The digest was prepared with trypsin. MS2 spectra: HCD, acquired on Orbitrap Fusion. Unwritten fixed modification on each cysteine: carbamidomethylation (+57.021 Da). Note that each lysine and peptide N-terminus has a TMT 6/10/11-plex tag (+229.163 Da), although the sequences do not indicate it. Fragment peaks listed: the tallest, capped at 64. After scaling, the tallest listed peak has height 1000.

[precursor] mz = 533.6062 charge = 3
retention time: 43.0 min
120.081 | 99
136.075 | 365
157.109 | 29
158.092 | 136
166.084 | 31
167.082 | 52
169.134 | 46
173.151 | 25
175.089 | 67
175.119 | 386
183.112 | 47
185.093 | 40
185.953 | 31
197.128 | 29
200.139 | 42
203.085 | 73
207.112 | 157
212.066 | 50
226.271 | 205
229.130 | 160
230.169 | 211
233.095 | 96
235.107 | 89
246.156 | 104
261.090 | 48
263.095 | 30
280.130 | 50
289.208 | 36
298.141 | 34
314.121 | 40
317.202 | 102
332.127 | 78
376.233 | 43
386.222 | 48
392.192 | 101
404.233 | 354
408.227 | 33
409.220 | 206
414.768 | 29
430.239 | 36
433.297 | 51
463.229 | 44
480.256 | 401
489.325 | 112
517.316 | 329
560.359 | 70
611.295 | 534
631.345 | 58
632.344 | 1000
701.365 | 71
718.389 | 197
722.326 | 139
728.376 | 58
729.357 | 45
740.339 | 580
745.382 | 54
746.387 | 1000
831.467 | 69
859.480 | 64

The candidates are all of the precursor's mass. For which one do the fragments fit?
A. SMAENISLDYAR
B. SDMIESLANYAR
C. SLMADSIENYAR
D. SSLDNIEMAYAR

It is D, SSLDNIEMAYAR. A count of matched b and y ions gives 4 for A, 4 for B, 4 for C and 11 for D.

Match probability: 0.99
Matched peaks: 175.119 y1, 246.156 y2, 409.220 y3, 480.256 y4, 611.295 y5, 740.339 y6, 317.202 b1, 404.233 b2, 517.316 b3, 632.344 b4, 746.387 b5, 157.109 y1-18, 158.092 y1-17, 229.130 y2-17, 392.192 y3-17, 463.229 y4-17, 722.326 y6-18, 386.222 b2-18, 728.376 b5-18, 729.357 b5-17, 289.208 a1, 489.325 a3, 718.389 a5, 175.089 MA-28 internal, 203.085 MA internal, 207.112 AY-28 internal, 233.095 EM-28 internal, 235.107 AY internal, 261.090 EM internal, 332.127 EMA internal, 136.075 imm. Y, 230.169 tag ion